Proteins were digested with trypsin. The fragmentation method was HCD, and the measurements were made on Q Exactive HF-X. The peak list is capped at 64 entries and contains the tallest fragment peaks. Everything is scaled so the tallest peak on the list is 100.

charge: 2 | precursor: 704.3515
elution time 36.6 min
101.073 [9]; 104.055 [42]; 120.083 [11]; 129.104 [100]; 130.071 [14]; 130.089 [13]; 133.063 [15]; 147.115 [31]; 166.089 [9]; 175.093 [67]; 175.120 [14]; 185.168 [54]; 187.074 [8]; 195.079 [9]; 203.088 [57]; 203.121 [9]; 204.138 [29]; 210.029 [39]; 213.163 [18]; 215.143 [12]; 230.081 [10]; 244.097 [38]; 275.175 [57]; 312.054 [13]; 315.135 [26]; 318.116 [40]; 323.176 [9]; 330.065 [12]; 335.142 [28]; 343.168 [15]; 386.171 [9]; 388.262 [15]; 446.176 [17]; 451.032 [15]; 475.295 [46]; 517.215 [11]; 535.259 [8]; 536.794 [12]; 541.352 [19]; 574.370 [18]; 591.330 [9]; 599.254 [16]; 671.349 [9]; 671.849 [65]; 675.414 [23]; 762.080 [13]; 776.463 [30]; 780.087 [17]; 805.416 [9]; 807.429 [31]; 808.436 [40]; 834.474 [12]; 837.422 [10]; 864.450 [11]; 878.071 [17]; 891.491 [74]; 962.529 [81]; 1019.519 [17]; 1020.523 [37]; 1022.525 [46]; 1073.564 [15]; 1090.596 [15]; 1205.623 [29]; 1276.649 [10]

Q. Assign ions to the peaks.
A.
147.115 → y1 +K
204.138 → y2 +G
275.175 → y3 +A
388.262 → y4 +I
475.295 → y5 +S
574.370 → y6 +V
675.414 → y7 +T
776.463 → y8 +T
891.491 → y9 +D
962.529 → y10 +A
1090.596 → y11 +Q
1205.623 → y12 +D
1276.649 → y13 +A
203.088 → b2 +MA
318.116 → b3 +D
446.176 → b4 +Q
517.215 → b5 +A
129.104 → y1-18
130.089 → y1-17
1073.564 → y11-17
536.794 → y11-18^2
175.093 → a2
187.074 → int(AD)
244.097 → int(DQ)
315.135 → int(ADQ)
386.171 → int(ADQA)
101.073 → immonium Q
104.055 → immonium M

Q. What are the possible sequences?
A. MADQADTTVSIAGK (prob. 99%)